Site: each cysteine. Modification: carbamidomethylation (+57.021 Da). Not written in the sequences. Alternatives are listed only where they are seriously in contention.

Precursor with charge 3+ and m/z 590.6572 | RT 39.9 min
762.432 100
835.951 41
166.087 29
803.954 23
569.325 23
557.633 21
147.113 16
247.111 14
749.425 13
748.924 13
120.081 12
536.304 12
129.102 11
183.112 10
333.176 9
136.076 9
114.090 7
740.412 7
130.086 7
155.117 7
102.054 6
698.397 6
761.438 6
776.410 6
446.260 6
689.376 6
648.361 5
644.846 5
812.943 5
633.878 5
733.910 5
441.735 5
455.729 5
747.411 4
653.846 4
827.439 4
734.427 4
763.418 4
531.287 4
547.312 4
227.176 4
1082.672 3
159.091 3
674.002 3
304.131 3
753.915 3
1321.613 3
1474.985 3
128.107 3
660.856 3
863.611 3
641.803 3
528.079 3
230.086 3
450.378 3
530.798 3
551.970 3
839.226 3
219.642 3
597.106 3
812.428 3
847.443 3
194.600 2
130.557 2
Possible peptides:
* VM[Oxidation]GAELRHVLTTLGEK | 99%
PTMs: oxidation on M2; Precursor mass error: -0.4 ppm; Intensity explained: 58%; Bonds covered: 12 of 15; From protein: Myosin light chain 6B (MYL6B, P14649); Organism: Homo sapiens
Labelled peaks:
147.113  y1
333.176  y3
446.260  y4
547.312  y5
648.361  y6
761.438  y7
633.878  y11(2+)
698.397  y12(2+)
733.910  y13(2+)
762.432  y14(2+)
835.951  y15(2+)
557.633  y15(3+)
247.111  b2
304.131  b3
455.729  b8(2+)
812.428  b15(2+)
129.102  y1-18
130.086  y1-17
753.915  y14-17(2+)
827.439  y15-17(2+)
183.112  b2-64
653.846  b12-18(2+)
569.325  precursor-64(3+)
102.054  imm. E

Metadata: The sample is from Homo sapiens. Peptides were produced with trypsin as the protease. The fragmentation method was HCD.